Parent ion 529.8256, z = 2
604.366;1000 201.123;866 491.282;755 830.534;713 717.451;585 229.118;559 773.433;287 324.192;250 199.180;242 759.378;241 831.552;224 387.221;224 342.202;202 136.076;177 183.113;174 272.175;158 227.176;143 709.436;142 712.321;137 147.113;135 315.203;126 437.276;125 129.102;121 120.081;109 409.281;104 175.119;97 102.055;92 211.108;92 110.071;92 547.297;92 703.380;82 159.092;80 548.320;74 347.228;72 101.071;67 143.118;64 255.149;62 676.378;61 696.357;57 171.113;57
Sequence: EVLLLGSSLK
Confidence: 0.99
PTMs: none; Chemical formula: C48H87N11O15; Precursor mass error: -1.6 ppm; Bond coverage: 6 of 9; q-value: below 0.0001; Observed mass: 1057.637 Da; Order not shown by the fragments: E1-V2, G6-S7, S8-L9
Ions assigned: {"a1": 102.06, "y1-H2O": 129.10, "int LG-CO": 143.12, "y1": 147.11, "int LG": 171.11, "int LL-CO": 199.18, "a2": 201.12, "b2-H2O": 211.11, "int LL": 227.18, "b2": 229.12, "b3-H2O": 324.19, "b3": 342.20, "y3": 347.23, "b4-H2O": 437.28, "y5": 491.28, "y6": 604.37, "y7": 717.45, "y8": 830.53}

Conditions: Digestion of the proteins employed trypsin. Recorded with HCD fragmentation (instrument: Orbitrap Exploris 480).